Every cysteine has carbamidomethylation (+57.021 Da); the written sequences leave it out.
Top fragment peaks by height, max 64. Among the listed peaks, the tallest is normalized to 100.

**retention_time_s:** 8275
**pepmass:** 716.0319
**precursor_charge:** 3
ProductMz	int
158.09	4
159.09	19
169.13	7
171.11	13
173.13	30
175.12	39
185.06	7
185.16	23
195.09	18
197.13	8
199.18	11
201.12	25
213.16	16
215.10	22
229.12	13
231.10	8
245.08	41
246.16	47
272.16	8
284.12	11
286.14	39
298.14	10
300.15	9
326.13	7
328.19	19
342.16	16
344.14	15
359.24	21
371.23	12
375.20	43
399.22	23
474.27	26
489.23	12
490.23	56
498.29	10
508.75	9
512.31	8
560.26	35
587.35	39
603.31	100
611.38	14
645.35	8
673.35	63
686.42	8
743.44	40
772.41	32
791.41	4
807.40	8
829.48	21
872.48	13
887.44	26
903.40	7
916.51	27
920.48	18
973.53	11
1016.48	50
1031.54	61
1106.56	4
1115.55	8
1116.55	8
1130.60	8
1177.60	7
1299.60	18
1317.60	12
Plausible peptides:
1) GHFFAIVDEVDSILIDEAR 0.99
Modifications: none
Chemical formula: C97H148N24O31
Mass error: -0.2 ppm
Share of listed intensity explained: 68%
Bond coverage: 16 of 18
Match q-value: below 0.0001
Protein match: Protein translocase subunit SecA (secA, A1B592)
Position in protein: 204-222
Species: Paracoccus denitrificans
Order not fixed by the main ion series: G1-H2
Identified fragments: 175.12 y1, 246.16 y2, 375.20 y3, 490.23 y4, 603.31 y5, 829.48 y7, 916.51 y8, 1031.54 y9, 1130.60 y10, 195.09 b2, 342.16 b3, 489.23 b4, 560.26 b5, 673.35 b6, 772.41 b7, 887.44 b8, 1016.48 b9, 508.75 b9^2, 1115.55 b10, 1317.60 b12, 158.09 y1-17, 1299.60 b12-18, 645.35 a6, 173.13 int SI-28, 185.16 int IV-28, 201.12 int SI, 213.16 int IV, 215.10 int VD, 245.08 int DE, 326.13 int VDE-18, 328.19 int IVD, 344.14 int VDE, 1116.55 b10 M+1
Probable co-eluting peptide: VADLVLVPVATSHVDLWATEGVLDLAR, charge 4, m/z 715.65; its peaks: 171.11 b2, 286.14 b3, 359.24 y3, 399.22 b4, 474.27 y4, 498.29 b5, 587.35 y5, 611.38 b6, 686.42 y6, 743.44 y7, 872.48 y8, 973.53 y9

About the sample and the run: Sample origin: Paracoccus denitrificans PD1222. The study asks how marine Proteobacteria assimilate glyoxylate derived from glycolate, and proposes the β-hydroxyaspartate cycle. The proteome of Paracoccus denitrificans grown on glycolate was compared with growth on succinate, with four replicate cultures per carbon source. The sample: strain: PD1222; material: cells; time: mid-exponential phase; extract: SDS lysate, tryptic peptides (SP3). The protease used was trypsin. Mass spectrometer used: Q Exactive.